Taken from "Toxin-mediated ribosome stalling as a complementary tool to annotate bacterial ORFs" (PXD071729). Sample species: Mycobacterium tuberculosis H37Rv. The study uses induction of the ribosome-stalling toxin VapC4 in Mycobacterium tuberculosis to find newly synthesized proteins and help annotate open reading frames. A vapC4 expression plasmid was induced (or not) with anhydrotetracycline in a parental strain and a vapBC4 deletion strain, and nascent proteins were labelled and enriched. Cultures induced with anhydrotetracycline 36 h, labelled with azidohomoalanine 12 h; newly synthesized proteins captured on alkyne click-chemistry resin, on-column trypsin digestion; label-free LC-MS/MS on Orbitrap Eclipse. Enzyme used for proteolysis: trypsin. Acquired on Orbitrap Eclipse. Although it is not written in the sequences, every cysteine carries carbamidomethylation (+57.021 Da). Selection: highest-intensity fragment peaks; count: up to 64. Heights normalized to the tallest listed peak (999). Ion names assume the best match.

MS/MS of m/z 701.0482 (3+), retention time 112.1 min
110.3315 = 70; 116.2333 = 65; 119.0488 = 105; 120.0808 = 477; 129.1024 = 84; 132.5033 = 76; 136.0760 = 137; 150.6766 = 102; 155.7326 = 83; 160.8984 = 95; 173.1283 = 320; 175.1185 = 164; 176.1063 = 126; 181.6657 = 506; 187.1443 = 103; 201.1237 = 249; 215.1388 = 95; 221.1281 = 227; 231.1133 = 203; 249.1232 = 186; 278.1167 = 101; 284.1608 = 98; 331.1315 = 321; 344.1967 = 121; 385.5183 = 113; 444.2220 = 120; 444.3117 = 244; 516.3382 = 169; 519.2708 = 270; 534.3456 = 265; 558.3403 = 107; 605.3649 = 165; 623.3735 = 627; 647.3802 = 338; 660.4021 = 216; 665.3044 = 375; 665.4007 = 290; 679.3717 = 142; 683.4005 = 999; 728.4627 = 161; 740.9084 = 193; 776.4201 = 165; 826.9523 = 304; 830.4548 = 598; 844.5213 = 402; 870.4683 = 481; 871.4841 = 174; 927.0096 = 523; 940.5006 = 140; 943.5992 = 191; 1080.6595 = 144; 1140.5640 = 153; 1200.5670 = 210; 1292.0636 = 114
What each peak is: 175.12 -> y1, 660.40 -> y6, 844.52 -> y8, 943.60 -> y9, 1080.66 -> y10, 683.40 -> y13^2+, 740.91 -> y14^2+, 776.42 -> y15^2+, 826.95 -> y16^2+, 870.47 -> y17^2+, 927.01 -> y18^2+, 249.12 -> b2, 231.11 -> b2-H2O, 344.20 -> b3-H2O, 221.13 -> a2, 120.08 -> imm F
Proposed peptide: FTLSTADGLDHVLAGIITTR
Est. probability: 99%
Modified residues: none | Calculated monoisotopic mass: 2100.1215 Da | Error: +0.6 ppm | Intensity explained: 40% | Bond coverage: 11 of 19 | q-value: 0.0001 | Protein's organism: Mycobacterium tuberculosis | Observed mass: 2100.123 Da | Order not fixed by the main ion series: F1-T2, G8-D10, L13-A14, G15-T19